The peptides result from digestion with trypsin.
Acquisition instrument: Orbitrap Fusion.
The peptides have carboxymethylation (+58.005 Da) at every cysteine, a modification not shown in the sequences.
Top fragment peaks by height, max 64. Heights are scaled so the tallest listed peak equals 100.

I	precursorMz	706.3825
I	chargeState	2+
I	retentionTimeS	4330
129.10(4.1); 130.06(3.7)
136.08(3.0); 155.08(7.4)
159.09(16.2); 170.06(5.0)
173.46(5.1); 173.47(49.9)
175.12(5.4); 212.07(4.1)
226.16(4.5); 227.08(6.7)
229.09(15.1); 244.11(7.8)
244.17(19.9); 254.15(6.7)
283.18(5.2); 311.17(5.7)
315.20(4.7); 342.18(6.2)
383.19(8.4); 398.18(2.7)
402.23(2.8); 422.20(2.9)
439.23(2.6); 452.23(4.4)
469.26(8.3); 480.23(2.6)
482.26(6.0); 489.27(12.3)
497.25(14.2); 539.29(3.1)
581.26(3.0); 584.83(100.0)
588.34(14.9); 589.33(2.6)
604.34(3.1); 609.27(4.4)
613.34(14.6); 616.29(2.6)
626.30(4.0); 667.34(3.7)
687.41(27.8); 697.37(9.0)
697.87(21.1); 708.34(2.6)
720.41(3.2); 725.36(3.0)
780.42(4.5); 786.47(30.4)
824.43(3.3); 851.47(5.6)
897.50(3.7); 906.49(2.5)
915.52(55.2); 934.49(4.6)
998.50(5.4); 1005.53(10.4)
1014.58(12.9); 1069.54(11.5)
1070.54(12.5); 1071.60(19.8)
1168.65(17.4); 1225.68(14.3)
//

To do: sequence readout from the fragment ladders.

At charge 2+, a precursor m/z of 706.3825 gives a neutral mass of 1410.750 Da.

Reading from the C-terminal end, the y series starts at water plus a proton (19.018):
y2 244.17: +225.15 = possibly K + P
y3 315.20: +71.03 = A
y4 402.23: +87.03 = S
y5 489.27: +87.04 = S
y6 588.34: +99.07 = V
y7 687.41: +99.07 = V
y8 786.47: +99.06 = V
y9 915.52: +129.05 = E
y10 1014.58: +99.06 = V
y11 1071.60: +57.02 = G
y12 1168.65: +97.05 = P
y13 1225.68: +57.03 = G
Step from the last y ion to MH+: 186.08 = W

b series | from N-terminus | start H+ (1.007):
b2 244.11: +243.10 = possibly D + K, or D + Q, or E + N, or G + W
b4 398.18: +154.07 = possibly G + P
b5 497.25: +99.07 = V
b6 626.30: +129.05 = E
b7 725.36: +99.06 = V
b8 824.43: +99.07 = V

Partial sequence: WGPGVEVVVSSA[225.15 Da].

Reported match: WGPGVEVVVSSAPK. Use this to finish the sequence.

Gap 225.15 -> PK (225.148)
The whole peptide comes to 1410.751 Da, against 1410.750 measured.

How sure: 99%
What each peak is:
- 129.10: y1-H2O
- 155.08: internal GP
- 159.09: immonium W
- 226.16: y2-H2O
- 244.11: b2
- 244.17: y2
- 254.15: internal PGV
- 311.17: internal GPGV
- 315.20: y3
- 383.19: internal PGVE
- 398.18: b4
- 402.23: y4
- 469.26: a5
- 482.26: internal PGVEV
- 489.27: y5
- 497.25: b5
- 584.83: y12++
- 588.34: y6
- 604.34: y13-H2O++
- 613.34: y13++
- 626.30: b6
- 687.41: y7
- 697.37: p-H2O++
- 697.87: p-NH3++
- 725.36: b7
- 786.47: y8
- 824.43: b8
- 915.52: y9
- 1014.58: y10
- 1071.60: y11
- 1168.65: y12
- 1225.68: y13